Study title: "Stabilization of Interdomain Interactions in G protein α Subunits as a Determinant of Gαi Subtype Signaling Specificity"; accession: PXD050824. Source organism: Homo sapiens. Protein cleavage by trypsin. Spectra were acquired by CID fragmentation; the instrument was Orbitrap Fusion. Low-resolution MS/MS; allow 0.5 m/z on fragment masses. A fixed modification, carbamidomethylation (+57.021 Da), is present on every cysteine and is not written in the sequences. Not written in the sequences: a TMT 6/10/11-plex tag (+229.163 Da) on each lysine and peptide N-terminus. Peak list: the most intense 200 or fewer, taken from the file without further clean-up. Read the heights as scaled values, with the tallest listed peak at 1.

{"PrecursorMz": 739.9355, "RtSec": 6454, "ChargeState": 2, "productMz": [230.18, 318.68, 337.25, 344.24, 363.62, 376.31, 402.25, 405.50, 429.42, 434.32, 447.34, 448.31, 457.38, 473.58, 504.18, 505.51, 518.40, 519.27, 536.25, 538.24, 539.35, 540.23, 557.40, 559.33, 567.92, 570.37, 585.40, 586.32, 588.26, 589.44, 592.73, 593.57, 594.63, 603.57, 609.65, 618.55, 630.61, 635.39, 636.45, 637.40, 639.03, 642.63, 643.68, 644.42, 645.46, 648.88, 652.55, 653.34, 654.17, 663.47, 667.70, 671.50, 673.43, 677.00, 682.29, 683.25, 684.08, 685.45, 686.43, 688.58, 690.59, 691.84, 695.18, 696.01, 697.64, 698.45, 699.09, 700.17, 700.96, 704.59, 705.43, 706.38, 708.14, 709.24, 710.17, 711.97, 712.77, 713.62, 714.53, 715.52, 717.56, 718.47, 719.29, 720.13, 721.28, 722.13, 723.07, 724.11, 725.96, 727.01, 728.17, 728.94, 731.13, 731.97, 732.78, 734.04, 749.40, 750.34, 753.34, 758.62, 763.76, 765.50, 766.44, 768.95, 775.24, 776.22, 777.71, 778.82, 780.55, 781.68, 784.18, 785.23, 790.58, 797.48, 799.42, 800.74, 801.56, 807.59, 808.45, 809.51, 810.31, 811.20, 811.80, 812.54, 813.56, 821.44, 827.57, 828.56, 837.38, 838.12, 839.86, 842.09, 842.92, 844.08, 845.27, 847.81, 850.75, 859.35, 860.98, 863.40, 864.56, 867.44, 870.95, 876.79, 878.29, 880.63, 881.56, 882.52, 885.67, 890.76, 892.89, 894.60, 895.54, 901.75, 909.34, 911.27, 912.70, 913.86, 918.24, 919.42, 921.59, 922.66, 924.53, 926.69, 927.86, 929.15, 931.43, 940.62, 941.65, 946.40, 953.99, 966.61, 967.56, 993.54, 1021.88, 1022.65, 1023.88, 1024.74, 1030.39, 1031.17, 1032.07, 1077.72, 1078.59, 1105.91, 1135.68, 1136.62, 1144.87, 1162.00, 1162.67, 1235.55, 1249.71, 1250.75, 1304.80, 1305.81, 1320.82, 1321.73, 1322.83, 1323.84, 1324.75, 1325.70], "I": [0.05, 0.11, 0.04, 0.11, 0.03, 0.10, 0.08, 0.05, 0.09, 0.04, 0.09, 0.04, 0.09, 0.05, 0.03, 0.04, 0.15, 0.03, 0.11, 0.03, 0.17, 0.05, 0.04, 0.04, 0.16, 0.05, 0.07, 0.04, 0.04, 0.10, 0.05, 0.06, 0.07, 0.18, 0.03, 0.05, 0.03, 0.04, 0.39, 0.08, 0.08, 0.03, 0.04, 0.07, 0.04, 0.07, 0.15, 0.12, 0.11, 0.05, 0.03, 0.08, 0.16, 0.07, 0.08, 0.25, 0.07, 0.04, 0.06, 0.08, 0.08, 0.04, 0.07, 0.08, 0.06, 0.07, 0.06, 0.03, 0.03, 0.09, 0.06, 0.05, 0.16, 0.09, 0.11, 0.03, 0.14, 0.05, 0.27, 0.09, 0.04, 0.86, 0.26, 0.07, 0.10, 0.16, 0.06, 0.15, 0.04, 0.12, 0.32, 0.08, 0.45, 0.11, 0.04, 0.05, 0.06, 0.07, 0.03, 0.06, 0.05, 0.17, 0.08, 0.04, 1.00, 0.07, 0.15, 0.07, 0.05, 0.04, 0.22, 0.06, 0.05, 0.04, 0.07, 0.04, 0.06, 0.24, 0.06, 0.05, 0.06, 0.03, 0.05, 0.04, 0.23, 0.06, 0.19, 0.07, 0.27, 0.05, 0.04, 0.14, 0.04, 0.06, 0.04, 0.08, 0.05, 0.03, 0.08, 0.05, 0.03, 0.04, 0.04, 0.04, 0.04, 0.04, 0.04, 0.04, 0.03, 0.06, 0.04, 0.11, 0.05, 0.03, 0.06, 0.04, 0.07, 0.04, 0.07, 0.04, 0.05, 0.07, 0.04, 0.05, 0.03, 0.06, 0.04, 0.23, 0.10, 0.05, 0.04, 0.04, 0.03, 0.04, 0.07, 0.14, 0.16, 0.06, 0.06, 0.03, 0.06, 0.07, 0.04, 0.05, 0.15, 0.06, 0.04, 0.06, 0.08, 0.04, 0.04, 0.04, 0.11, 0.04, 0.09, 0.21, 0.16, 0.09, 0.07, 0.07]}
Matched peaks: y4 = 402.25, y5 = 539.35, y6 = 652.55, y7 = 765.50, y8 = 894.60, y9 = 1022.65, y10 = 1135.68, b1 = 344.24, b2 = 457.38, b3 = 585.40, b4 = 714.53, b5 = 827.57, b6 = 940.62, b7 = 1077.72, b9++ = 603.57, b10 = 1304.80, a2 = 429.42, a3 = 557.40, a4 = 686.43, precursor-H2O++ = 731.13, y5 isotope = 540.23, b4 isotope = 715.52, y7 isotope = 766.44, b5 isotope = 828.56, y8 isotope = 895.54, b6 isotope = 941.65, b7 isotope = 1078.59, y10 isotope = 1136.62, b10 isotope = 1305.81
Putative peptide: NLQEILHGAVR
Estimated probability: 0.99
Close rivals: none
PTMs: only the fixed ones
Calculated monoisotopic mass: 1477.8568 Da
Precursor mass error: -0.2 ppm
Matched intensity: 20%
Backbone bonds with an ion: 9 of 10
From protein: Epidermal growth factor receptor (EGFR, P00533)
Protein positions: 139-149
Organism: Homo sapiens